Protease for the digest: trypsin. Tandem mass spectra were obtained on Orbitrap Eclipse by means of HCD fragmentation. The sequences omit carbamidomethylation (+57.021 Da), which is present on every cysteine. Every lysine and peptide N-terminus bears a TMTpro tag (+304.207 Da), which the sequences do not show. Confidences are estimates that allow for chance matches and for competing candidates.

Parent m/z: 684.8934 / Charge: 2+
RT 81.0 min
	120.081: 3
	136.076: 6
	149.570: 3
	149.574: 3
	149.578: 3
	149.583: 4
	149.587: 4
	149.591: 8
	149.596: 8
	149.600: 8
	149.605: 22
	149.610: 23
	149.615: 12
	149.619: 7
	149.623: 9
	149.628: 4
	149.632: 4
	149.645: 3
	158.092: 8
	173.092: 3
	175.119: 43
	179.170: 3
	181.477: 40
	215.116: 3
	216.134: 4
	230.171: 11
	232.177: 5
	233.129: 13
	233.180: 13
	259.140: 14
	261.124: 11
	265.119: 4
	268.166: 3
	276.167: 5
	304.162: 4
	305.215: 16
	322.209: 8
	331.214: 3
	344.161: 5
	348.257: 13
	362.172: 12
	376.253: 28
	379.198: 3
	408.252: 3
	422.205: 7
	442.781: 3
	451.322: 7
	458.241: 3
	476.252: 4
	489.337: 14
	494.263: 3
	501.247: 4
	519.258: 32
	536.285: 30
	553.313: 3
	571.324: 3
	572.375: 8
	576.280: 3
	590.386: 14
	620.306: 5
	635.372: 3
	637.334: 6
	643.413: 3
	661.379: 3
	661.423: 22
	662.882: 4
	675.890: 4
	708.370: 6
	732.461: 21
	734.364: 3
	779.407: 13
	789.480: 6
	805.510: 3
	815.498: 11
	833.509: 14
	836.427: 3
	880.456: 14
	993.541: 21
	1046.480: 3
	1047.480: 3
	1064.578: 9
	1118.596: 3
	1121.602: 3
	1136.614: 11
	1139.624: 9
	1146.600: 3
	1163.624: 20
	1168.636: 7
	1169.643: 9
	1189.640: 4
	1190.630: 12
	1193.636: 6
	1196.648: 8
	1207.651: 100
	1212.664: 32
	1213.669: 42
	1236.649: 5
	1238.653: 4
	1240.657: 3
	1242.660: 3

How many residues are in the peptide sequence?
A total of 10 residues.

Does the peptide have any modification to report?
No, there is none to report.

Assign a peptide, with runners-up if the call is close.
{"ALTAATPYTR": 0.99}

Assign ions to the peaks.
136.076: imm. Y
158.092: y1-NH3
175.119: y1
259.140: y2-NH3
276.167: y2
305.215: tag ion
344.161: internal TPY-H2O
348.257: a1
362.172: internal TPY
376.253: b1
422.205: y3-NH3
489.337: b2
519.258: y4-NH3
536.285: y4
572.375: b3-H2O
590.386: b3
620.306: y5-NH3
637.334: y5
643.413: b4-H2O
661.423: b4
675.890: parent-H2O²⁺
708.370: y6
732.461: b5
779.407: y7
805.510: a6
815.498: b6-H2O
833.509: b6
880.456: y8
993.541: y9

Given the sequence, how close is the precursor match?
Calc. m/z 684.8940, error -0.8 ppm.

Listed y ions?
y1, y2, y4, y5, y6, y7, y8 and y9.

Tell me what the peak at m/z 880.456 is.
That's y8 at m/z 880.456, in other words the last 8 residues (TAATPYTR), charge 1+.